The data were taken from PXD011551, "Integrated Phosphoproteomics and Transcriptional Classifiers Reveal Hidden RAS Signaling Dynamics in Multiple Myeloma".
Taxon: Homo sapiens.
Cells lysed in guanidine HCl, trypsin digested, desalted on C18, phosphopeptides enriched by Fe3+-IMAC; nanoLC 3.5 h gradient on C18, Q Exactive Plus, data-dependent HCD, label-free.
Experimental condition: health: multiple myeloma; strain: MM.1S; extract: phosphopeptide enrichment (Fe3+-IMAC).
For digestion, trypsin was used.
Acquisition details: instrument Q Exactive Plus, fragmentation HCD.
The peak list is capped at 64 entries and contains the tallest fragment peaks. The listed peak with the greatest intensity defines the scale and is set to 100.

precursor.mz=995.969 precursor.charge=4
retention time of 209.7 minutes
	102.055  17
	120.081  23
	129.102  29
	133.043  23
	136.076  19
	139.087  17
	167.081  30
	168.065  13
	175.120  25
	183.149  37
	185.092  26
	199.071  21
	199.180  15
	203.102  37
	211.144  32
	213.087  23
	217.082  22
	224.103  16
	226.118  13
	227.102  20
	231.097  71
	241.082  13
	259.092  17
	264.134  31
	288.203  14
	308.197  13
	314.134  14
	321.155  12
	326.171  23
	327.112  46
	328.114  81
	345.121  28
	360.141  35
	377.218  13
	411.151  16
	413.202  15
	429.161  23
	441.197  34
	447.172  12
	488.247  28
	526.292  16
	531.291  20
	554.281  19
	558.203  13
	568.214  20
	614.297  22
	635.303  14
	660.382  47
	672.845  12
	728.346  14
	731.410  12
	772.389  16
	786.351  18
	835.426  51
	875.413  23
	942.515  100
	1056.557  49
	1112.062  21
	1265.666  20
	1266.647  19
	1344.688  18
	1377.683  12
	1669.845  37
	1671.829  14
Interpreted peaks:
175.120  y1
288.203  y2
660.382  y5
942.515  y8
1056.557  y9
1344.688  y11
672.845  y11 2+
1669.845  y14
835.426  y14 2+
1112.062  y19 2+
1265.666  y22 2+
231.097  b2
360.141  b3
447.172  b4
786.351  b7
213.087  b2-H2O
429.161  b4-H2O
558.203  b5-H2O
203.102  a2
167.081  int PS-H2O
183.149  int PL-CO
185.092  int PS
199.071  int ES-H2O
211.144  int PL
217.082  int ES
227.102  int EP
241.082  int EE-H2O
259.092  int EE
308.197  int PLP
314.134  int SEP
326.171  int LPD
327.112  int PSC[+57.0215]-H2O
328.114  int PDD
345.121  int PSC[+57.0215]
441.197  int LPDD
554.281  int PDDLL
614.297  int PLDC[+57.0215]K
635.303  int PPLPDD
102.055  imm(E)
120.081  imm(F)
133.043  imm(C(cam))
Suggested sequence: TEESEPLPSC[+57.0215]PGS[+79.9663]PPLPDDLLPLDC[+57.0215]KNPNAPFQIR
Est. probability: 0.70
Other possibilities: TEESEPLPS[+79.9663]C[+57.0215]PGSPPLPDDLLPLDC[+57.0215]KNPNAPFQIR (confidence 0.15)
Localization is not certain.
Source protein: STAGA complex 65 subunit gamma (SUPT7L, O94864) | Organism: Homo sapiens | Observed mass: 3979.847 Da